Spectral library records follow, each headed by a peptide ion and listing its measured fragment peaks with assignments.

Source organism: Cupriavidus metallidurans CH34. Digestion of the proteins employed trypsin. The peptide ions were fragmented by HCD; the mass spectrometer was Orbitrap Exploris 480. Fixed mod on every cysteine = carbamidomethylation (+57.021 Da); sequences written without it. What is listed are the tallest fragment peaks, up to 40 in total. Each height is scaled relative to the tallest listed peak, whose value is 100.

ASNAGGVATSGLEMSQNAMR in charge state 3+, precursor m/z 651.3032
157.1334 (28)
158.0927 (13) <y1-NH3>
159.0772 (16) <b2>
171.1138 (12) <int(VA)>
175.1188 (56) <y1>
185.1281 (22)
216.0968 (15) <int(SQ)>
243.1357 (10) <int(LE)>
273.1189 (22) <b3>
300.1566 (52) <int(GLE)>
306.1601 (16) <y2>
318.1102 (13)
344.1589 (11) <b4>
345.2272 (19)
377.1935 (15) <y3>
392.1848 (10)
460.2529 (16)
491.2390 (34) <y4>
540.2433 (20) <y9 2+>
557.2726 (10) <b7>
573.3314 (17)
602.2752 (11) <y5-NH3>
611.2893 (10) <b8-NH3>
619.2988 (33) <y5>
701.3928 (24)
706.3298 (100) <y6>
771.4398 (19)
789.4563 (10)
802.4417 (64)
837.3707 (91) <y7>
873.4794 (64)
948.4111 (14) <y8-H2O>
966.4120 (71) <y8>
1004.5225 (28)
1027.5985 (10)
1079.5206 (11)
1119.5450 (57)
1136.5231 (15) <y10>
1190.5686 (15)
1223.5444 (14) <y11>
How sure: confident

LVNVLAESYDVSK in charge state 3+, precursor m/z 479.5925
157.1331 (19)
159.0919 (24)
169.0973 (22)
171.1121 (15)
175.1191 (37)
185.1649 (59) <a2>
186.1234 (67)
187.1078 (23)
199.1802 (29)
201.0865 (15)
201.1238 (17)
204.1344 (17)
213.1595 (32) <b2>
214.1179 (54)
215.1398 (21)
216.1340 (17) <y2-H2O>
217.1343 (15)
221.1288 (35)
223.1079 (22)
234.1446 (55) <y2>
235.1074 (15)
249.1234 (16)
261.1548 (22)
313.1865 (16) <int(VNV)>
327.2027 (100) <b3>
332.1938 (15)
333.2122 (24) <y3>
366.1294 (27) <int(SYD)>
398.2761 (20) <a4>
426.2705 (31) <b4>
448.2406 (32) <y4>
477.1640 (15)
489.2531 (29)
560.2917 (30)
611.3043 (27) <y5>
631.3289 (26)
698.3383 (35) <y6>
718.3618 (37)
732.3835 (27)
898.4125 (17) <y8>
How sure: confident

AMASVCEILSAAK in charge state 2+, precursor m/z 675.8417
141.1025 (27)
143.1176 (22)
147.1127 (45) <y1>
155.0812 (19)
159.0920 (52)
169.0969 (21)
171.1125 (19)
175.0897 (100) <a2>
175.1185 (22)
181.0976 (14)
186.1236 (34)
200.1027 (29)
203.0847 (95) <b2>
217.1295 (14)
218.1492 (17) <y2>
228.1338 (14)
240.1349 (16)
242.1498 (13)
246.1809 (13)
274.1226 (22) <b3>
280.1661 (12)
290.0808 (17) <int(CE)>
299.1721 (14)
312.1770 (14)
343.1442 (23) <b4-H2O>
376.2182 (33) <y4>
403.1635 (25) <int(CEI)>
444.2809 (70)
489.3035 (27) <y5>
515.3201 (42)
602.3873 (18) <y6>
628.4078 (19)
731.4371 (22)
891.4582 (62) <y8>
952.5182 (22)
990.5277 (15) <y9>
1043.5496 (16)
1077.5590 (27) <y10>
1148.5923 (27) <y11>
1172.5902 (18)
How sure: confident